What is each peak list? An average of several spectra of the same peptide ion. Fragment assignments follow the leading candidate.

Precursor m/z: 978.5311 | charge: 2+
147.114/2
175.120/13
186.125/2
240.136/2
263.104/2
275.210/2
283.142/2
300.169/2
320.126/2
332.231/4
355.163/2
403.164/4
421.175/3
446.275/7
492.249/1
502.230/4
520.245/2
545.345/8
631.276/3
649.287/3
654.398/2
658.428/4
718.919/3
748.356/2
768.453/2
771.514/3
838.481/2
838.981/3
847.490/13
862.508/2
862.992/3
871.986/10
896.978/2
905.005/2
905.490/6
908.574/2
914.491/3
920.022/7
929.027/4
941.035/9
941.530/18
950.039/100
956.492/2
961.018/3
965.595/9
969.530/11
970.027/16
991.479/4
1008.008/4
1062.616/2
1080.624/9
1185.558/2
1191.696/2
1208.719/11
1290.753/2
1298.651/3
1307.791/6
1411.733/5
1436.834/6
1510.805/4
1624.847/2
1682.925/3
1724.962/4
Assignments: {"147.114": "y1", "275.210": "y2", "332.231": "y3", "446.275": "y4", "545.345": "y5", "658.428": "y6", "771.514": "y7", "908.574": "y8", "965.595": "y9", "1080.624": "y10", "1208.719": "y11", "1307.791": "y12", "654.398": "y12++", "1436.834": "y13", "718.919": "y13++", "768.453": "y14++", "847.490": "y16++", "905.005": "y17++", "263.104": "b2", "320.126": "b3", "421.175": "b4", "520.245": "b5", "649.287": "b6", "748.356": "b7", "991.479": "b9", "1185.558": "b11", "1298.651": "b12", "1411.733": "b13", "1510.805": "b14", "1624.847": "b15", "905.490": "b17++", "1062.616": "y10-H2O", "1191.696": "y11-NH3", "1290.753": "y12-NH3", "838.481": "y16-H2O++", "838.981": "y16-NH3++", "403.164": "b4-H2O", "502.230": "b5-H2O", "631.276": "b6-H2O", "896.978": "b17-NH3++", "492.249": "a5", "969.530": "prec-H2O++", "970.027": "prec-NH3++", "186.125": "int(GK)", "300.169": "int(NGK)"}
Top hit: FDGTVEVKDGHLIVNGKK
Probability: 99%
Modified residues: none
Explained intensity: 50%
Backbone bonds with an ion: 17 of 17
Species: Escherichia coli

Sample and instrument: Material from Escherichia coli was analysed. Fragmentation | HCD.